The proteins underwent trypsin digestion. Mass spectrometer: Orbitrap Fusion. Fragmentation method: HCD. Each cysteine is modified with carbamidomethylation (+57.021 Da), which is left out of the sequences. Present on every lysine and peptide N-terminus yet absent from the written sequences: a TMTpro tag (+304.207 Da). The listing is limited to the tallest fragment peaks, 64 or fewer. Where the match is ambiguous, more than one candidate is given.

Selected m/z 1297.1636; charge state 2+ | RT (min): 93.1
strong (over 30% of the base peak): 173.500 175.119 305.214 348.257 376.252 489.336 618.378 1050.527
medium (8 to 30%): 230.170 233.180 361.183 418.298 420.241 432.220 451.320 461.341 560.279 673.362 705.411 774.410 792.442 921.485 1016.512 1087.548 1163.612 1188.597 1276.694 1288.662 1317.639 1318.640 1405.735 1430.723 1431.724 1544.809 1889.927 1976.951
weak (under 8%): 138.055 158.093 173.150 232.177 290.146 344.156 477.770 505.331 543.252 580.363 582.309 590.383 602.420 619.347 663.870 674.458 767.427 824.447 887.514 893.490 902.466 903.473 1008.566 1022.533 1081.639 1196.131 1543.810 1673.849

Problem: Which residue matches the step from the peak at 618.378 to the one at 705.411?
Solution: A gap of 87.033 fits serine (S), residue mass 87.032.

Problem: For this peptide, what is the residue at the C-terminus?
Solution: Arginine, R.

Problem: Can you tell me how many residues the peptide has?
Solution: Number of residues: 21.

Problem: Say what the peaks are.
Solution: 158.09 y1-NH3; 175.12 y1; 290.15 y2; 305.21 whole tag; 344.16 y3-NH3; 348.26 a1; 361.18 y3; 376.25 b1; 432.22 y4; 461.34 a2; 489.34 b2; 543.25 y5-NH3; 560.28 y5; 590.38 a3; 618.38 b3; 673.36 y6; 705.41 b4; 774.41 y7; 792.44 b5; 893.49 a6; 902.47 y8; 903.47 b6-H2O; 921.49 b6; 1016.51 y9; 1022.53 a7; 1050.53 b7; 1087.55 y10; 1163.61 b8; 1188.60 y11; 1276.69 b9; 1288.66 p-NH3²⁺; 1317.64 y12; 1318.64 y12+i; 1405.74 b10; 1430.72 y13; 1543.81 y14; 1544.81 y14+i; 1673.85 b13-H2O

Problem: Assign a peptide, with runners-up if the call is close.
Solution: ALESSEELLETANQTLQAADR [99%]

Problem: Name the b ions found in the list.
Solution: b1, b2, b3, b4, b5, b6, b7, b8, b9 and b10.

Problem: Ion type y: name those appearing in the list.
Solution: y1, y2, y3, y4, y5, y6, y7, y8, y9, y10, y11, y12, y13 and y14.

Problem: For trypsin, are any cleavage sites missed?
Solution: Missed cleavages: none.